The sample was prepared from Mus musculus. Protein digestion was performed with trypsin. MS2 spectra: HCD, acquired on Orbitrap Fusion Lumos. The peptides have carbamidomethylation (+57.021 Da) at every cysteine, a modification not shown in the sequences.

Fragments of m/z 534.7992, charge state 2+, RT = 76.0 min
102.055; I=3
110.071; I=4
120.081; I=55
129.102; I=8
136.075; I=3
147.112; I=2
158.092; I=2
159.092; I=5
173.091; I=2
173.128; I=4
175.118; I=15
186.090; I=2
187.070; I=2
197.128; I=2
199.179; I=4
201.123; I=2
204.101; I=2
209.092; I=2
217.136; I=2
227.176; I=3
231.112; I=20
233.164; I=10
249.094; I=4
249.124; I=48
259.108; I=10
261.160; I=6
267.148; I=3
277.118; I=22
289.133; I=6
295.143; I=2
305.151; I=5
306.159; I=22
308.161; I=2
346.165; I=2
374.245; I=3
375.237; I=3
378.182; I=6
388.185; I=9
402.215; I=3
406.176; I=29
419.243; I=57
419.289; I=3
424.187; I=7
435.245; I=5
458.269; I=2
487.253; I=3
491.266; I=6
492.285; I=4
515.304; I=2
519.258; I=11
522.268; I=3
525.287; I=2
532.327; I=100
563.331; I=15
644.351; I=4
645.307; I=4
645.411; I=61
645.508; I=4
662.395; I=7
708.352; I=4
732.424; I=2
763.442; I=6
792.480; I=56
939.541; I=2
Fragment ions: 102.055: a1, 120.081: immonium F, 158.092: y1-NH3, 175.118: y1, 199.179: internal-LL-CO, 227.176: internal-LL, 233.164: internal-FL-CO, 249.124: a2, 259.108: b2-H2O, 261.160: internal-FL, 267.148: internal-FF-CO, 277.118: b2, 289.133: y2-NH3, 295.143: internal-FF, 306.159: y2, 374.245: internal-FLL, 402.215: y3-NH3, 406.176: b3-H2O, 419.243: y3, 424.187: b3, 515.304: y4-NH3, 519.258: b4-H2O, 532.327: y4, 645.411: y5, 763.442: b6, 792.480: y6, 939.541: y7
Matches: {"EFFLLIMR": "almost certain, 99%"}
Modified residues: none | Formula: C52H81N11O11S | Intensity explained: 77% | Cleavages seen: 7 of 7 | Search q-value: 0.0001 | Source protein: Probable E3 ubiquitin-protein ligase HERC4 (Herc4, Q6PAV2) | Position in protein: 756-763 | Precursor neutral mass: 1067.584 Da | Order not fixed by the main ion series: none